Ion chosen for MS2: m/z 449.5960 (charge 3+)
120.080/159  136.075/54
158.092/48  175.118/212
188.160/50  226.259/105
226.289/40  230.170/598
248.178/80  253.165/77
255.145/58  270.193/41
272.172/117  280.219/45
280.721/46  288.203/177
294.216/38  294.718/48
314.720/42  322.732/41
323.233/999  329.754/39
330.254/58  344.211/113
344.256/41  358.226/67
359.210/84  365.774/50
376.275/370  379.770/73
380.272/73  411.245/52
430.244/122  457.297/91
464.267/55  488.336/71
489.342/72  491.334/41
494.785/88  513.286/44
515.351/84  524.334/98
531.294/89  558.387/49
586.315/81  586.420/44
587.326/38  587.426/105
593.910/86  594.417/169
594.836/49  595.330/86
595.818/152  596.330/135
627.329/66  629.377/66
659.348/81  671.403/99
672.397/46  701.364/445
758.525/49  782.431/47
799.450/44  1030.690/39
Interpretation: (+229.16)-EATQFLRPR
Posterior probability: 0.99
Also possible: none in contention
Mods: a TMT 6/10/11-plex tag on the N-terminus; Theoretical neutral mass: 1345.7669 Da; Share of listed intensity explained: 29%; Bond coverage: 6 of 8; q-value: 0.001; Protein: Growth arrest-specific protein 6 (GAS6, Q14393); Residues: 37-45; Organism: Homo sapiens; Measured neutral mass: 1345.766 Da; Order taken from the database: F5-R7
Fragment annotation:
120.080/159 [imm F]  136.075/54 [none]
158.092/48 [y1-NH3]  175.118/212 [y1]
188.160/50 [none]  226.259/105 [none]
226.289/40 [none]  230.170/598 [tag ion]
248.178/80 [none]  253.165/77 [none]
255.145/58 [y2-NH3]  270.193/41 [none]
272.172/117 [y2]  280.219/45 [none]
280.721/46 [none]  288.203/177 [none]
294.216/38 [none]  294.718/48 [none]
314.720/42 [none]  322.732/41 [none]
323.233/999 [none]  329.754/39 [none]
330.254/58 [none]  344.211/113 [none]
344.256/41 [none]  358.226/67 [none]
359.210/84 [b1]  365.774/50 [none]
376.275/370 [none]  379.770/73 [none]
380.272/73 [none]  411.245/52 [y3-NH3]
430.244/122 [b2]  457.297/91 [none]
464.267/55 [none]  488.336/71 [none]
489.342/72 [none]  491.334/41 [none]
494.785/88 [y8++]  513.286/44 [b3-H2O]
515.351/84 [none]  524.334/98 [y4-NH3]
531.294/89 [b3]  558.387/49 [none]
586.315/81 [none]  586.420/44 [none]
587.326/38 [none]  587.426/105 [none]
593.910/86 [none]  594.417/169 [none]
594.836/49 [none]  595.330/86 [none]
595.818/152 [none]  596.330/135 [none]
627.329/66 [none]  629.377/66 [none]
659.348/81 [b4]  671.403/99 [y5-NH3]
672.397/46 [none]  701.364/445 [none]
758.525/49 [none]  782.431/47 [none]
799.450/44 [y6-NH3]  1030.690/39 [none]

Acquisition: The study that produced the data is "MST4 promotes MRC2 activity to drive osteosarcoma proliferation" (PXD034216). Derived from Homo sapiens. Sample conditions: strain: SaOS-2; material: osteosarcoma cells; tmt mix: MST4 overexpression and empty vector control, three replicates each. Digested with trypsin. Note that the data were acquired on Orbitrap Fusion with HCD fragmentation.